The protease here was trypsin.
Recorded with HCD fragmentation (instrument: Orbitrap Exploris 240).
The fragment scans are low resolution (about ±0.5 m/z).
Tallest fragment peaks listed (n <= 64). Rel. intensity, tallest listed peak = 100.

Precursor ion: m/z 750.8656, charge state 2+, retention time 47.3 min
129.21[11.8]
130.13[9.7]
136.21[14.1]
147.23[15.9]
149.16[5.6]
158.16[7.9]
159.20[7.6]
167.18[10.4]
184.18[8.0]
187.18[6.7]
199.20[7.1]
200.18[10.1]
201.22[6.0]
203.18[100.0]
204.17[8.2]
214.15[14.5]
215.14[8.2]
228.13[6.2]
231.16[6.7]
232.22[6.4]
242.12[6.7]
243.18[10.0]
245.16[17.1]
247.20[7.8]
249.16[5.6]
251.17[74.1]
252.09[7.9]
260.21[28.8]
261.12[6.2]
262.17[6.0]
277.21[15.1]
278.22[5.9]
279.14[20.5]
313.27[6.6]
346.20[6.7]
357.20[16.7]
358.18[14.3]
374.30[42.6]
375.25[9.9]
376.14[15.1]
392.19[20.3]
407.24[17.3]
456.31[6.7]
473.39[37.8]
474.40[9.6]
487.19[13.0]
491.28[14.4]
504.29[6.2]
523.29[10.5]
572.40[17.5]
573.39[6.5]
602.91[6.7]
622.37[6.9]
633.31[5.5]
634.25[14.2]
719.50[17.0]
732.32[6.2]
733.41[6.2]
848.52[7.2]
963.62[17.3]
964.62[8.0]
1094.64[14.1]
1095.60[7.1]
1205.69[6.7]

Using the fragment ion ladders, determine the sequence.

Charge 2+ and m/z 750.8656 put the neutral mass of the precursor at 1499.717 Da.

y series | from C-terminus | start H2O + H+ (19.018):
y1 147.23: +128.21 = K/Q
y2 260.21: +112.98 = L/I
y3 374.30: +114.09 = N
y4 473.39: +99.09 = V
y5 572.40: +99.01 = V
y6 719.50: +147.10 = F
y7 848.52: +129.02 = E
y8 963.62: +115.10 = D
y9 1094.64: +131.02 = M
MH+ minus the last y ion: 406.08 = a gap that this step does not resolve

b ions, from the N-terminus, starting at a proton (1.007):
b2 279.14: +278.13 = maybe D + Y, or F + M, or M + M(+15.99); order not shown
b3 407.24: +128.10 = K/Q

The steps fix (278.13 Da)(K/Q)MDEFVVNL(K/Q), where a mass stands for residues that they leave open. L stands for leucine or isoleucine, which have the same mass.

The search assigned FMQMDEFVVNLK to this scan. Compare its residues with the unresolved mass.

Gap 278.13 -> FM (278.109)
Peptide mass: 1499.715 Da (calculated).

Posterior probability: 99%
Peaks accounted for: {"147.23": "y1", "260.21": "y2", "374.30": "y3", "473.39": "y4", "572.40": "y5", "719.50": "y6", "848.52": "y7", "963.62": "y8", "1094.64": "y9", "279.14": "b2", "407.24": "b3", "129.21": "y1-H2O", "243.18": "y2-NH3", "357.20": "y3-NH3", "456.31": "y4-NH3", "1205.69": "y10-NH3", "602.91": "y10-H2O 2+", "251.17": "a2", "375.25": "y3 isotope", "474.40": "y4 isotope", "573.39": "y5 isotope", "964.62": "y8 isotope", "1095.60": "y9 isotope"}